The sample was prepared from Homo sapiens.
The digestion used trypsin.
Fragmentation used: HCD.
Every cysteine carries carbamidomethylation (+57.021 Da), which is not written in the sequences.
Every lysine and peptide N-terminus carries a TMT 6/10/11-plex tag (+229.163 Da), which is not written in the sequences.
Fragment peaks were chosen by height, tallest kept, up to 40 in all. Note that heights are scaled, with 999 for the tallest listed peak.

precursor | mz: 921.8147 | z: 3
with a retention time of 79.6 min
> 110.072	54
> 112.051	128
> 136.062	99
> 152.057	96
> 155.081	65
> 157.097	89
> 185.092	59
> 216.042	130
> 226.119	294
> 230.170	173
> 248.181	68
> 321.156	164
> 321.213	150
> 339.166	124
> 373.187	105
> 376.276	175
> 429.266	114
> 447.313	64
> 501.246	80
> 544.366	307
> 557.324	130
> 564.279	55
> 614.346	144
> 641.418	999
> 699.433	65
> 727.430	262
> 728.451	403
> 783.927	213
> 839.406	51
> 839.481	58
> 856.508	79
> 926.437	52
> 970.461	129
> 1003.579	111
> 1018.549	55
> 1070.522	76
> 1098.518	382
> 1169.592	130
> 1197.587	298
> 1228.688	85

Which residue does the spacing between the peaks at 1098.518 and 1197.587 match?
The residue mass of valine (V) is 99.068, which matches the gap of 99.069.

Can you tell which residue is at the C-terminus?
Lysine, i.e. K.

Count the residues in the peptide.
21 residues in total.

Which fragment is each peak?
y1 +K (376.276), y2 +A (447.313), y3 +P (544.366), y4 +P (641.418), y4^2+ (321.213), y5 +S (728.451), y6 +Q (856.508), y7 +F (1003.579), y9 +PQ (1228.688), y13^2+ (783.927), b2 +AQ (429.266), b3 +Q (557.324), b4 +G (614.346), b5 +L (727.430), b6 +Y(ph) (970.461), b7 +Q (1098.518), b8 +V (1197.587), y6-NH3 (839.481), a5 (699.433), a7 (1070.522), a8 (1169.592), int(PG) (155.081), int(PS-CO) (157.097), int(PS) (185.092), int(PQ) (226.119), int(PGPS) (339.166), int(PQF) (373.187), int(PQFQ) (501.246), int(PGPSPQ) (564.279), immonium Y(ph) (216.042), intact tag (230.170)

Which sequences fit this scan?
AQQGLY(ph)QVPGPSPQFQSPPAK
Assignment confidence: 99%
Other possibilities: none found

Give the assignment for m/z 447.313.
The signal at m/z 447.313 corresponds to y2, namely the last 2 residues (AK), charge 1+.

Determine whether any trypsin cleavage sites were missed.
No, none.

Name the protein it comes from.
Breast cancer anti-estrogen resistance protein 1 (BCAR1, P56945), residues 123 to 143.